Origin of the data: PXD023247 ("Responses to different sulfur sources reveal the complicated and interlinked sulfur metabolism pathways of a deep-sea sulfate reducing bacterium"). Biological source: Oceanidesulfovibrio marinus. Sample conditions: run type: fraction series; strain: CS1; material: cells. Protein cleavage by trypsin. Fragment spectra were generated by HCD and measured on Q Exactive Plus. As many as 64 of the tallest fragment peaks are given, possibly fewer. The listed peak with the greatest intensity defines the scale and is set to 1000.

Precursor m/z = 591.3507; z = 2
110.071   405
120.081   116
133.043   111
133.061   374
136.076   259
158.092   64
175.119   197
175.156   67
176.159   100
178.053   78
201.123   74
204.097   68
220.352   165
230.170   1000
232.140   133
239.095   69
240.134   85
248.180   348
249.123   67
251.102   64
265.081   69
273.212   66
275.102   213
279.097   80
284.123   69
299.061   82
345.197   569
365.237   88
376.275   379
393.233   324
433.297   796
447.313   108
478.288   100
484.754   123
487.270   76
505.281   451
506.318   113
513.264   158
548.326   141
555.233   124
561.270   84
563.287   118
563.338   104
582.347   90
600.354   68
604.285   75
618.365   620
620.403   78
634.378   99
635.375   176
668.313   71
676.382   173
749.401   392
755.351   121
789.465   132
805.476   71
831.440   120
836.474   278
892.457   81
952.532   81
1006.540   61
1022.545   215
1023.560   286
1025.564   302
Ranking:
- [TMT6plex]-YLGAN[Deamidated]GK[TMT6plex]	0.99
Elemental formula: C48[13C]8H90N10[15N]2O15
Calculated monoisotopic mass: 1180.6858 Da
Mass error: +0.9 ppm
Intensity explained: 34%
Backbone bonds with an ion: 6 of 6
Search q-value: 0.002
Species: Oceanidesulfovibrio marinus
Neutral mass: 1180.687 Da
Stretches of unproven order: none
Fragment matches:
110.071   405 unassigned
120.081   116 unassigned
133.043   111 unassigned
133.061   374 unassigned
136.076   259 imm(Y)
158.092   64 unassigned
175.119   197 unassigned
175.156   67 unassigned
176.159   100 unassigned
178.053   78 unassigned
201.123   74 unassigned
204.097   68 unassigned
220.352   165 unassigned
230.170   1000 intact tag
232.140   133 unassigned
239.095   69 unassigned
240.134   85 unassigned
248.180   348 unassigned
249.123   67 unassigned
251.102   64 unassigned
265.081   69 unassigned
273.212   66 unassigned
275.102   213 unassigned
279.097   80 unassigned
284.123   69 unassigned
299.061   82 unassigned
345.197   569 unassigned
365.237   88 a1
376.275   379 y1
393.233   324 b1
433.297   796 y2
447.313   108 unassigned
478.288   100 unassigned
484.754   123 unassigned
487.270   76 unassigned
505.281   451 unassigned
506.318   113 b2
513.264   158 unassigned
548.326   141 y3
555.233   124 unassigned
561.270   84 unassigned
563.287   118 unassigned
563.338   104 b3
582.347   90 parent-H2O++
600.354   68 unassigned
604.285   75 unassigned
618.365   620 unassigned
620.403   78 unassigned
634.378   99 b4
635.375   176 unassigned
668.313   71 unassigned
676.382   173 y5
749.401   392 b5
755.351   121 unassigned
789.465   132 y6
805.476   71 unassigned
831.440   120 unassigned
836.474   278 unassigned
892.457   81 unassigned
952.532   81 unassigned
1006.540   61 unassigned
1022.545   215 unassigned
1023.560   286 unassigned
1025.564   302 unassigned